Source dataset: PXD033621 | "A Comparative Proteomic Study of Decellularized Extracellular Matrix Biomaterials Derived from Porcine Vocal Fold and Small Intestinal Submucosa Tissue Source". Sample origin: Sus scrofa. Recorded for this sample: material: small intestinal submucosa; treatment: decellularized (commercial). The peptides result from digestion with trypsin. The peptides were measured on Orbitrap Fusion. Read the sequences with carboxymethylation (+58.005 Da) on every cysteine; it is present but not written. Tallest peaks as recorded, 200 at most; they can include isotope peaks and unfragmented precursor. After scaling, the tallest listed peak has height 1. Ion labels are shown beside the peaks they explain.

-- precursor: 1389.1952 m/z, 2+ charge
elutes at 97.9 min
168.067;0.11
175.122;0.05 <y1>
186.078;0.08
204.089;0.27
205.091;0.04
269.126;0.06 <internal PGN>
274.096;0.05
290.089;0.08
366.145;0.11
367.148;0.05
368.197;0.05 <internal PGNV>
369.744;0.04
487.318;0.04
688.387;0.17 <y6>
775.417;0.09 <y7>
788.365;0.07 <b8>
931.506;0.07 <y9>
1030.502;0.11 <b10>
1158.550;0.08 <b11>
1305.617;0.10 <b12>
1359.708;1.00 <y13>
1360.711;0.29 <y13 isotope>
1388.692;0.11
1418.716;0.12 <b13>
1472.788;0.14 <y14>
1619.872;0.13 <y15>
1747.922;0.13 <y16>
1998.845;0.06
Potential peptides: {"APGNVDAYEIQFIPTTEGVSPPFTAR": "90%"}
Modified residues: none; Elemental formula: C126H189N31O40; Error: +1.8 ppm; Intensity explained: 72%; Cleavages seen: 9 of 25; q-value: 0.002; Residues whose order the peaks leave open: A1-Y8, E9-I10, P14-E17, G18-V19, P21-A25